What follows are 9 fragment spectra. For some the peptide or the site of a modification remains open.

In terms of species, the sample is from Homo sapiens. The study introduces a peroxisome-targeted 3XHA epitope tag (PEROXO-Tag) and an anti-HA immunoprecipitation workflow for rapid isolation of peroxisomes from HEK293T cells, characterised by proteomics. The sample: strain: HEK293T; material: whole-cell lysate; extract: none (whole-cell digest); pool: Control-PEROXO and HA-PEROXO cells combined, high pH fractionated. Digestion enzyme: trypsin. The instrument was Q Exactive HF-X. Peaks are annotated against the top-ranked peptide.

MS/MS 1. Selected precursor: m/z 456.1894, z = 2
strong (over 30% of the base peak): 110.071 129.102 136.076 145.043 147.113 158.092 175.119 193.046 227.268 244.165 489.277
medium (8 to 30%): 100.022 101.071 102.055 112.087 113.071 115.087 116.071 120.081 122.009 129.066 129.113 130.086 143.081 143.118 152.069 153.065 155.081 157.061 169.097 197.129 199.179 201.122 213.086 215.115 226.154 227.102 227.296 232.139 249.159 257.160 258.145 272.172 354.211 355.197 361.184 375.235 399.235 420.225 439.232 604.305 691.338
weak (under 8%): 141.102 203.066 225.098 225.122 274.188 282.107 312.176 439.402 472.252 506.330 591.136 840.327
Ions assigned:
R-NH3 immonium	112.09
R immonium	129.11
y1-NH3	158.09
y1	175.12
a2	193.05
y2-NH3	257.16
y2	274.19
y3	375.24
y4-NH3	472.25
y4	489.28
y5	604.31
y6	691.34
y7	840.33
Ranked matches:
  AC(mmts)SDNTVR, 99%
Chemical formula: C33H58N12O14S2
Precursor error: +0.6 ppm
Matched intensity: 28%
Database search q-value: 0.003
Source protein: Mannose-6-phosphate isomerase (MPI, P34949)
Organism: Homo sapiens

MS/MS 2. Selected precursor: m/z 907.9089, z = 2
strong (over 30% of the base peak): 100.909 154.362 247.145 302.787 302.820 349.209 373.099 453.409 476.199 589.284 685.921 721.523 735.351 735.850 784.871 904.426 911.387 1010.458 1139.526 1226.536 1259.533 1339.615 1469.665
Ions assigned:
y3	349.21
b4	476.20
b5	589.28
b8	904.43
y8	911.39
y9	1010.46
y10	1139.53
y11	1226.54
y12	1339.62
Ranked matches:
  C(mmts)INVLSEVC(mmts)GQDITTK, 90%
Chemical formula: C73H127N19O26S4
Precursor error: -2.8 ppm
Matched intensity: 46%
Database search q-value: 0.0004
Source protein: Serine/threonine-protein phosphatase 2A 65 kDa regulatory subunit A alpha isoform (PPP2R1A, P30153)
Organism: Homo sapiens

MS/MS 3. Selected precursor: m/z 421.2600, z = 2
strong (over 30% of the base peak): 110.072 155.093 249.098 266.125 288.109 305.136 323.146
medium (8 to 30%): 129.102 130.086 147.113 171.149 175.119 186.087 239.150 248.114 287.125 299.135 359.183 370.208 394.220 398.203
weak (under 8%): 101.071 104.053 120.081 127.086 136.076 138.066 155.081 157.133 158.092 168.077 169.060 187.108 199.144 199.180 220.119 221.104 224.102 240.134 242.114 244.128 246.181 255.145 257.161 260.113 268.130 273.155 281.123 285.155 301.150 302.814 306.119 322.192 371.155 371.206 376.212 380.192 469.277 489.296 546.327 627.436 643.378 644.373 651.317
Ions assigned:
y1-H2O	129.10
y1-NH3	130.09
y1	147.11
a2	171.15
b2	199.14
y2	246.18
y7++	322.19
y6	546.33
y7	643.38
Ranked matches:
  VVPGSGVVK, 80%

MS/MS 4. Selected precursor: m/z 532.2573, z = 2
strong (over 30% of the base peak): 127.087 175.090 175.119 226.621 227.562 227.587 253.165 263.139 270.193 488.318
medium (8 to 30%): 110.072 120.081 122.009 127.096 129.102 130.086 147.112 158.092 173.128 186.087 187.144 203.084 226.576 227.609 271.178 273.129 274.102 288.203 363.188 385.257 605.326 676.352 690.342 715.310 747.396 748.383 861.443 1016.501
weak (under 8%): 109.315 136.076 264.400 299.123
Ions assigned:
y1-H2O	129.10
y1-NH3	130.09
y1	147.11
a2	175.09
b2	203.08
b3-H2O	299.12
y3	363.19
y5	605.33
y6	676.35
y7	747.40
y8	861.44
Ranked matches:
  AMNAAEITDK, 99%
Chemical formula: C43H74N12O17S
Precursor error: -1.4 ppm
Matched intensity: 21%
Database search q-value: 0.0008

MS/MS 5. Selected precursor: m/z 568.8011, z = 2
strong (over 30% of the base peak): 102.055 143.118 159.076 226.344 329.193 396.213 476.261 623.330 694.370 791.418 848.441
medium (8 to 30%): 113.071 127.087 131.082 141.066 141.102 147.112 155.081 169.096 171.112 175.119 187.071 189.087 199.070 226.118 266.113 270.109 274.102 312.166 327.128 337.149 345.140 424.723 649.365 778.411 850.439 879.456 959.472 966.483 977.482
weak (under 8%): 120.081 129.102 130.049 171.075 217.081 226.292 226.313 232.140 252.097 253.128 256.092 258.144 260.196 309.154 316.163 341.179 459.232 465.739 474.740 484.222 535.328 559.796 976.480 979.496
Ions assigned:
E immonium	102.06
F immonium	120.08
y1-H2O	129.10
a2	143.12
y1	147.11
b2	171.11
b3	258.14
y2	260.20
b4-H2O	341.18
y8-H2O++	474.74
y4	535.33
p-H2O++	559.80
y5	649.37
y6	778.41
y7	879.46
y8	966.48
Ranked matches:
  GLSTENFQIK, 95%
Chemical formula: C50H81N13O17
Precursor error: +0.3 ppm
Matched intensity: 18%
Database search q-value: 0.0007
Source protein: Tetratricopeptide repeat protein 1 (TTC1, Q99614)
Organism: Homo sapiens

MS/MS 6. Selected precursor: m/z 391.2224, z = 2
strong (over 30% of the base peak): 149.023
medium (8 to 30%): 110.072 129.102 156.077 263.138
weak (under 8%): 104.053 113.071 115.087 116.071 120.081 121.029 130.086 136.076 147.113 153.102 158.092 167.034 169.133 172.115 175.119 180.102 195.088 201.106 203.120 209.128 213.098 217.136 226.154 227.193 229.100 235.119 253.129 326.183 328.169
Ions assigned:
M immonium	104.05
H immonium	110.07
y1	156.08
y2-H2O	195.09
b2-NH3	209.13
y2	213.10
b2	226.15
y3	326.18
Ranked matches:
  KPMVLGH, 60%

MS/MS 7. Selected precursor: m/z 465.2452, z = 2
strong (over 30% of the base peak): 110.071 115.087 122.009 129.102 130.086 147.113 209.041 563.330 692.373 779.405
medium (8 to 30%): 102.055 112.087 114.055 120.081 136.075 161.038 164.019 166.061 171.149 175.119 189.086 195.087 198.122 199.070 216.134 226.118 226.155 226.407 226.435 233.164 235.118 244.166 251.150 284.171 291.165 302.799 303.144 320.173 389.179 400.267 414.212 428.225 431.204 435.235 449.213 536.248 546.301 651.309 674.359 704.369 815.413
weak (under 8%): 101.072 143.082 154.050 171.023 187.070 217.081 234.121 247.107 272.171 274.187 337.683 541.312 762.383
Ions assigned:
Q immonium	101.07
H immonium	110.07
y1-H2O	129.10
y1-NH3	130.09
Y immonium	136.08
y1	147.11
a2	198.12
y2-H2O	216.13
b2	226.12
y3	291.17
b3	389.18
YLH internal	414.21
y4	428.23
y5	541.31
y6	704.37
y7-NH3	815.41
Ranked matches:
  PQYLHGSK, 99%
Chemical formula: C42H64N12O12
Precursor error: -0.9 ppm
Matched intensity: 34%
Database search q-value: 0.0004
Source protein: Cytoplasmic FMR1-interacting protein 1 (CYFIP1, Q7L576)
Organism: Homo sapiens

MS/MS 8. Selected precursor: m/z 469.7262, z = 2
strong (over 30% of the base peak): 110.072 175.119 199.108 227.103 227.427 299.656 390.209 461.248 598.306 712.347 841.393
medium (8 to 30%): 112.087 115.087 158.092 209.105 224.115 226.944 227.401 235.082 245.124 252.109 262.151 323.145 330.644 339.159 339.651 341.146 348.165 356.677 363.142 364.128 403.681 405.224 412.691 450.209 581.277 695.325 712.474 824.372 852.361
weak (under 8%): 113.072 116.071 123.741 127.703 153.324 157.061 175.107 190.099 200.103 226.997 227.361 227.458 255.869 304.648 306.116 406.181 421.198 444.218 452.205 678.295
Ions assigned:
H immonium	110.07
R-NH3 immonium	112.09
y1-NH3	158.09
y1	175.12
a2	199.11
AQ internal	200.10
HA internal	209.11
NH-CO internal	224.12
b2	227.10
y2-NH3	245.12
NH internal	252.11
y2	262.15
y5++	299.66
NHA internal	323.15
b6-NH3++	330.64
b3	341.15
y6-NH3++	348.17
y6++	356.68
y3	390.21
y7-NH3++	412.69
y7++	421.20
y4-NH3	444.22
y4	461.25
y5-NH3	581.28
y5	598.31
y6-NH3	695.33
y6	712.35
y7-NH3	824.37
y7	841.39
Ranked matches:
  PENHAQSR, 99%
Chemical formula: C37H59N15O14
Precursor error: +1.3 ppm
Matched intensity: 72%
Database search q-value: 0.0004
Source protein: Serine/arginine repetitive matrix protein 2 (SRRM2, Q9UQ35)
Organism: Homo sapiens

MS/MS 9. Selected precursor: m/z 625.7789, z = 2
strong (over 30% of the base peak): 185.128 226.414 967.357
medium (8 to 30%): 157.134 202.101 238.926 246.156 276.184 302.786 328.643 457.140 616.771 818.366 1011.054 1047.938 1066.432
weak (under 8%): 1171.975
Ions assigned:
a2	157.13
b2	185.13
y2	246.16
p-H2O++	616.77
y7	818.37
y8	967.36
y9	1066.43
Ranked matches:
  ALVC(mmts)DNVEDAR, 90%
Chemical formula: C49H83N15O19S2
Precursor error: +0.1 ppm
Matched intensity: 48%
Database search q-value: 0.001
Source protein: Structural maintenance of chromosomes protein 1A (SMC1A, Q14683)
Organism: Homo sapiens